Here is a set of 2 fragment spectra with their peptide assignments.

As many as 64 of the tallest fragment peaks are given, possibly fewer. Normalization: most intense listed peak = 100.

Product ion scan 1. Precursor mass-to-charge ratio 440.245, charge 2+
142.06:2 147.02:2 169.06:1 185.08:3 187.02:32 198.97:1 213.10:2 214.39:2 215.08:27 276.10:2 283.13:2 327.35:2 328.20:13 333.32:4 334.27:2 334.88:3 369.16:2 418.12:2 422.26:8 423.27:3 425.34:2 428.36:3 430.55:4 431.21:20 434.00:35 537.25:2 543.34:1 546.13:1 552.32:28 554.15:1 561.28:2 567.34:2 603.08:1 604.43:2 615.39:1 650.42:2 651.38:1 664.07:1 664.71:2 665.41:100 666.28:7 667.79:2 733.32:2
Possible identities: {"TILEFEK": "90%"}
PTMs: none
Backbone bonds with an ion: 4 of 6
From protein: Transient receptor potential cation channel subfamily V member 3 (TRPV3, Q8NET8)
Order not fixed by the main ion series: T1-I2, F5-E6
Identified fragments:
147.02 y1
187.02 a2
215.08 b2
328.20 b3
333.32 y5^2+
423.27 y3
431.21 precursor-18^2+
552.32 y4
665.41 y5
666.28 y5 isotope

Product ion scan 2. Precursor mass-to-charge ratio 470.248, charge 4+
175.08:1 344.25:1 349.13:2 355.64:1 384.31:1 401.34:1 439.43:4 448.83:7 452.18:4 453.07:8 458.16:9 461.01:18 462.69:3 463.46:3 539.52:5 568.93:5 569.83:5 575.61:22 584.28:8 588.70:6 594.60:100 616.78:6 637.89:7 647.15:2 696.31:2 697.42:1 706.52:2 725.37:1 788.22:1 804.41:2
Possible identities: {"RDTTTTVWDVVSATVAR": "90%"}
PTMs: none
Backbone bonds with an ion: 1 of 16
From protein: Titin (TTN, Q8WZ42)
Order not fixed by the main ion series: R1-V11, S12-R17
Identified fragments:
637.89 b11^2+

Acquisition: Sample species: Homo sapiens. Affinity purification coupled to triple SILAC quantification was used to map the interactomes of the box H/ACA RNP core proteins NHP2 and GAR1 in human cells, to identify assembly intermediates and associated factors. GFP-tagged baits were induced for 3 h in stable cell lines, and GFP-Trap immunoprecipitates from differently labelled control and bait cells were pooled and analysed together. Protease: trypsin. Mass spectrometer used: LTQ Orbitrap Elite. Fragment masses are of low resolution, good to about 0.5 m/z.